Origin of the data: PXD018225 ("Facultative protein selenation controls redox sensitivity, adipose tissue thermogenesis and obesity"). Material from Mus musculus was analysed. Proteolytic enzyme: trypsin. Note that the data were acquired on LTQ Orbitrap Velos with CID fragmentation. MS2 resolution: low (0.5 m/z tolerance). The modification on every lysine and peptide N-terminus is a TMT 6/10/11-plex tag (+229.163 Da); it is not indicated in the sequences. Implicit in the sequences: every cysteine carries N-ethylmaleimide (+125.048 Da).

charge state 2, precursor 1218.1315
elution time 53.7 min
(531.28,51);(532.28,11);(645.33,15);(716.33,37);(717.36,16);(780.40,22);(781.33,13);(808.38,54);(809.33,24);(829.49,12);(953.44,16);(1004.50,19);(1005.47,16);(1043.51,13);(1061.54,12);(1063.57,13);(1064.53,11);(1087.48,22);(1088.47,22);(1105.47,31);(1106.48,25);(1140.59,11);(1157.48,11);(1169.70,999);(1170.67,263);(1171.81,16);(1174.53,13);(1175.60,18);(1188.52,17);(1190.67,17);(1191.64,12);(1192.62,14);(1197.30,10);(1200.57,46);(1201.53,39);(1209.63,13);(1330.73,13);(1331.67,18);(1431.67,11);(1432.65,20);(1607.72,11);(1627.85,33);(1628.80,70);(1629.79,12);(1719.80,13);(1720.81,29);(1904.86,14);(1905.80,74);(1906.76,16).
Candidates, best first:
1) EGDGGYPVTIPGPHLPVSEER (very likely, 90%)
Mods: only the fixed ones; Chemical formula: C105[13C]4H168N27[15N]O35; Precursor error: +6.3 ppm; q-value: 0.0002; Protein match: Rho guanine nucleotide exchange factor 12 (Arhgef12, Q8R4H2); Precursor neutral mass: 2434.248 Da; Order not fixed by the main ion series: E1-D3, G4-Y6, P7-T9, I10-G12, P13-L15, P16-R21
Marked peaks: 808.38: b6 | 531.28: b3 | 716.33: y6 | 1627.85: y15 | 1105.47: b9 | 1106.48: b9 iso1 | 809.33: b6 iso1 | 780.40: a6 | 1088.47: b9-NH3 | 1087.48: b9-H2O | 717.36: y6 iso1 | 1063.57: y9 | 532.28: b3 iso1